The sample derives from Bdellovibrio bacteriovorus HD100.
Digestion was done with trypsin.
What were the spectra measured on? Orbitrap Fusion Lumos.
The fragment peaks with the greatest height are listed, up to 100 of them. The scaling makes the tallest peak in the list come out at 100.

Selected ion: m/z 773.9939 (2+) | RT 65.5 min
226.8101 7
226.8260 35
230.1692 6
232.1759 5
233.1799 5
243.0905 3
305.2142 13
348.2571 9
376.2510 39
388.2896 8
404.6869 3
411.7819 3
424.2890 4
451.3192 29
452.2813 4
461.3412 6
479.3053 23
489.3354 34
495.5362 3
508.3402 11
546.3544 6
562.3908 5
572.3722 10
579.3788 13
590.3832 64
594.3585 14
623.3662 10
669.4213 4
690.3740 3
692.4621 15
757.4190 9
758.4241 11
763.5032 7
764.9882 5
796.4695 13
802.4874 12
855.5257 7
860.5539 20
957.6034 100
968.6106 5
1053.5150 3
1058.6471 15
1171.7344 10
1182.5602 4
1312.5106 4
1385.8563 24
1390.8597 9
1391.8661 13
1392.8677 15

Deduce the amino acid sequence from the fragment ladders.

Precursor record: m/z 773.9939 | charge 2+ | neutral mass 1545.973 Da.

The y ladder begins at 19.018 (water plus a proton) and is read from the C-terminus:
y1 451.3192: +432.3014 = K(+304.21)
y2 579.3788: +128.0596 = Q
y3 692.4621: +113.0833 = L/I
y4 763.5032: +71.0411 = A
y5 860.5539: +97.0507 = P
y6 957.6034: +97.0495 = P
y7 1058.6471: +101.0437 = T
y8 1171.7344: +113.0873 = L/I
MH+ - last y ion: 375.25 = A with the terminal +304.21

We read the b series from the N-terminus, starting from a proton (1.007):
b1 376.2510: +375.2437 = A with the terminal +304.21
b2 489.3354: +113.0844 = L/I
b3 590.3832: +101.0478 = T
b? 855.5257: +265.1425 = residues left unassigned
b? 968.6106: +113.0849 = L/I
Remainder from the last b ion to MH+ minus water: 560.36 = perhaps K(+304.21) + Q (order unknown)

Result: [+304.2071]-ALTPPALQK[+304.2071], 1545.974 Da (calculated). The masses do not tell L from I, so that choice is not read from the ladders.

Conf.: 99%
Interpreted peaks: cleaved tag at 305.21, a1 at 348.26, b1 at 376.25, y1 at 451.32, a2 at 461.34, y6^2 at 479.31, b2 at 489.34, a3 at 562.39, b3-18 at 572.37, y2 at 579.38, b3 at 590.38, b4-18 at 669.42, y3 at 692.46, y4 at 763.50, prec-18^2 at 764.99, b6 at 855.53, y5 at 860.55, y6 at 957.60, b7 at 968.61, y7 at 1058.65, y8 at 1171.73